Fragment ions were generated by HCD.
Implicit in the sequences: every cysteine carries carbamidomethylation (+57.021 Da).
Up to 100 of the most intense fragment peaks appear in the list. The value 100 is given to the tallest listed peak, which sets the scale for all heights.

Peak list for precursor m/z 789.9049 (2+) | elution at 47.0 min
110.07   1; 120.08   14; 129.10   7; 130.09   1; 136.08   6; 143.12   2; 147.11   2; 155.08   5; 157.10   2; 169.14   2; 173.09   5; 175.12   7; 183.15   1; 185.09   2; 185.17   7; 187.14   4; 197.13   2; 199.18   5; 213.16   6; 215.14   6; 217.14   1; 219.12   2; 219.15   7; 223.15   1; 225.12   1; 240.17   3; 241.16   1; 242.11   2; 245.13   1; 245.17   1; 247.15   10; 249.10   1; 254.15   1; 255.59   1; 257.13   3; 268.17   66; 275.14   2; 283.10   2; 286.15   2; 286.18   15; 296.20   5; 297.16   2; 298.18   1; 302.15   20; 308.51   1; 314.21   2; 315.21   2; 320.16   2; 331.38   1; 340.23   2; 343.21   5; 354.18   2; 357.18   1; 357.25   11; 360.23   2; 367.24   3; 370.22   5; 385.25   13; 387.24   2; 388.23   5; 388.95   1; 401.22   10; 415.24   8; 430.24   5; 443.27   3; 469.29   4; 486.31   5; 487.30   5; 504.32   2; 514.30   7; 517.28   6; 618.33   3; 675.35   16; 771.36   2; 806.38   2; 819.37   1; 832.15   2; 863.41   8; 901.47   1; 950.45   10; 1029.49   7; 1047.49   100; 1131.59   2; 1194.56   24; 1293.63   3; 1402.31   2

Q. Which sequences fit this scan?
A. ATIVFPSGMGTSSPAR (0.99)

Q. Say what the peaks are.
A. y1 = 175.12, y3 = 343.21, y4 = 430.24, y5 = 517.28, y6 = 618.33, y7 = 675.35, y8 = 806.38, y9 = 863.41, y10 = 950.45, y11 = 1047.49, y12 = 1194.56, y13 = 1293.63, b2 = 173.09, b3 = 286.18, b4 = 385.25, y11-H2O = 1029.49, b2-H2O = 155.08, b3-H2O = 268.17, b4-H2O = 367.24, b5-H2O = 514.30, a4 = 357.25, internal PS-CO = 157.10, internal PS = 185.09, internal IV-CO = 185.17, internal TI-CO = 187.14, internal TI-H2O = 197.13, internal IV = 213.16, internal TI = 215.14, internal FP-CO = 217.14, internal VF-CO = 219.15, internal PSG = 242.11, internal FP = 245.13, internal VF = 247.15, internal TIV-H2O = 296.20, internal TIV = 314.21, internal IVF = 360.23, F immonium = 120.08

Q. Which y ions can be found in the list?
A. y1, y3, y4, y5, y6, y7, y8, y9, y10, y11, y12 and y13.

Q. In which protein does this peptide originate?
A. Programmed cell death protein 1 (PDCD1, Q15116), residues 249 to 264.

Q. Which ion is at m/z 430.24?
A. The signal at m/z 430.24 is annotated y4: the last 4 residues (SPAR), charge 1+.

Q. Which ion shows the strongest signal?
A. m/z 1047.49 is assigned as y11, that is, the last 11 residues (PSGMGTSSPAR), charge 1+.